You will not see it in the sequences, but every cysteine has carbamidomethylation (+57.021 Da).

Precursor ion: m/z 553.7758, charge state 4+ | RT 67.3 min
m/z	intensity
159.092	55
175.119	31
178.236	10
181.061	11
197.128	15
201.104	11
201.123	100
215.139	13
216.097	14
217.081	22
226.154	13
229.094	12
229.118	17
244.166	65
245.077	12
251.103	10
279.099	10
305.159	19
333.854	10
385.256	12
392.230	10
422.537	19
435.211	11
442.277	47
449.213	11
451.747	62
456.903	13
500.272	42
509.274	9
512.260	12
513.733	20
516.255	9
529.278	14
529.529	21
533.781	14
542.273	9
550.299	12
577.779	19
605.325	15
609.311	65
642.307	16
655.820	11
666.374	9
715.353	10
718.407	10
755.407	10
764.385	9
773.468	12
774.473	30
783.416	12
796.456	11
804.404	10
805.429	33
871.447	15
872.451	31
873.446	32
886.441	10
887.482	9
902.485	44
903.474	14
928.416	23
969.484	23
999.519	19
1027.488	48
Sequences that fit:
1. DEPFRDPAVWPPPVPAEHR	90%
PTMs: none
Formula: C102H146N28O28
Calculated mass: 2211.0861 Da
Matched intensity: 38%
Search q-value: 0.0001
Source protein: Katanin p60 ATPase-containing subunit A-like 1 (Katnal1, Q8K0T4)
Position in protein: 90-108
Organism: Mus musculus
Measured neutral mass: 2211.074 Da
Residues the ladder does not order: D1-E2, P3-A8, P13-V14, E17-H18
Ion assignments:
159.092	immonium W
175.119	y1
217.081	a2
245.077	b2
305.159	y5++
333.854	y9+++
451.747	y8++
500.272	y9++
512.260	y4
516.255	PFRD internal
609.311	y5
655.820	b11++
805.429	y7
886.441	b16++
902.485	y8
928.416	b8
1027.488	b9

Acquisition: The biological material was derived from Mus musculus. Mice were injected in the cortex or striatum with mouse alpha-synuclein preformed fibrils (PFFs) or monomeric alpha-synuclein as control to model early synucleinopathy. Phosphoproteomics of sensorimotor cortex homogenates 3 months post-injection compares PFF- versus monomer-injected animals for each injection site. Sample details: strain: C57; material: sensorimotor cortex homogenate; treatment: alpha-synuclein preformed fibrils; time: 3 months post-injection; extract: phosphopeptide enrichment (PolyMAC). The digest was prepared with trypsin. Instrument and fragmentation method: Orbitrap Fusion Lumos, HCD.